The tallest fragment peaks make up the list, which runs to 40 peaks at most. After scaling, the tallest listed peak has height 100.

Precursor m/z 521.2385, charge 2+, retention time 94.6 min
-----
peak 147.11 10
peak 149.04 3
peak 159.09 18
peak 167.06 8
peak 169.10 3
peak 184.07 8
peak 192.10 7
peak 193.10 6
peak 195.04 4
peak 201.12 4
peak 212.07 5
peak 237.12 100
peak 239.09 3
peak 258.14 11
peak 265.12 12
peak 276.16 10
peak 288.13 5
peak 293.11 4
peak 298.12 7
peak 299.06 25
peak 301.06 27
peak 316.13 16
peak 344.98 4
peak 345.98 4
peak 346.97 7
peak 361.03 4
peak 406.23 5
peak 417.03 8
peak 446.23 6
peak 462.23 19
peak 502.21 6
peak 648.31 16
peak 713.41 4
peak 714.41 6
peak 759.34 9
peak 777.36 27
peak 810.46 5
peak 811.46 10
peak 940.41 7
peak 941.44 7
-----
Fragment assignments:
147.11 y1
276.16 y2
462.23 y3
648.31 y4
777.36 y5
265.12 b2
258.14 y2-18
759.34 y5-18
237.12 a2
288.13 int EW-28
293.11 int YE
298.12 int EW-18
316.13 int EW
502.21 int EWW
159.09 imm(W)
Peptide matches:
  TYEWWEK, 0.99
Mods: none
Error: +2.0 ppm
Protein: Valine--tRNA ligase (valS, Q6MQK8)
Residues: 20-26
Order not shown by the fragments: T1-Y2

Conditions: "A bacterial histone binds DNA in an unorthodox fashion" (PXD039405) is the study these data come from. The sample: organism: Bdellovibrio bacteriovorus; material: cells; extract: whole cell extract; method: Q Exactive, HCD, 120 min gradient. Protease for the digest: trypsin. Frag. method: HCD.